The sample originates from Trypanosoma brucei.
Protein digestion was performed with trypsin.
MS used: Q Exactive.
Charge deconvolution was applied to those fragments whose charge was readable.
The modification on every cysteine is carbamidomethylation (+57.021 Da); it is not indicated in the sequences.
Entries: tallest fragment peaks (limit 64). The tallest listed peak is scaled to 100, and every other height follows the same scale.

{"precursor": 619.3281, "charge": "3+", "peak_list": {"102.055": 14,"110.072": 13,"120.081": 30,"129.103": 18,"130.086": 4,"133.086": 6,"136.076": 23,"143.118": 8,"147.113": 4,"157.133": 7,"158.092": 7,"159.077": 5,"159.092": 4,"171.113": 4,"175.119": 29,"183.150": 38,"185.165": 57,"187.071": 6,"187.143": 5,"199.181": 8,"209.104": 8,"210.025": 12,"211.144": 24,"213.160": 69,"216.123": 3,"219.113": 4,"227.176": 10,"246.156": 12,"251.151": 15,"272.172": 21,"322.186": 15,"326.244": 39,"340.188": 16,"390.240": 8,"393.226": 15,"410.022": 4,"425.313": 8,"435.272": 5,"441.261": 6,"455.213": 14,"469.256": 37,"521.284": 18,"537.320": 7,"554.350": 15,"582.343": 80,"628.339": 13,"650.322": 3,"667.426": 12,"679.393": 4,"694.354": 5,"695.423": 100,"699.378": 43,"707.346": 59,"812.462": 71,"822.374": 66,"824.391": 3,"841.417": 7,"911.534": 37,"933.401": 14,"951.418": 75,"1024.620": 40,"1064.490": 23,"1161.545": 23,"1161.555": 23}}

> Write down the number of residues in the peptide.
16 residues in total.

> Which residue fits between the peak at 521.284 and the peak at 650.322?
The spacing of 129.038 matches glutamate (E), whose residue mass is 129.043.

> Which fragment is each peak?
y1 +R 175.119 | y2 +A 246.156 | y3 +F 393.226 | y4 +Q 521.284 | y5 +E 650.322 | y6 +G 707.346 | y7 +D 822.374 | y8 +E 951.418 | y9 +L 1064.490 | y10 +P 1161.555 | y12^2 +LI 694.354 | b2 +LH 251.151 | b3 +A 322.186 | b4 +F 469.256 | b5 +L 582.343 | b6 +I 695.423 | y1-17 158.092 | y8-18 933.401 | a4 441.261 | a6 667.426 | internal GE-28 159.077 | internal IP-28 183.150 | internal GE 187.071 | internal LI-28 199.181 | internal HA 209.104 | internal IP 211.144 | internal AF 219.113 | internal LI 227.176 | internal PLE 340.188 | internal PLED 455.213 | E immonium 102.055 | H immonium 110.072 | F immonium 120.081

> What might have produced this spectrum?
{"LHAFLIPLEDGEQFAR": "firm"}

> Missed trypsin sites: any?
None present.

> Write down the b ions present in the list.
b2, b3, b4, b5 and b6.

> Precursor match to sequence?
Calculated m/z: 619.3282; error: -0.2 ppm.

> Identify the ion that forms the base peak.
That peak, m/z 695.423, is b6: the first 6 residues (LHAFLI), charge 1+.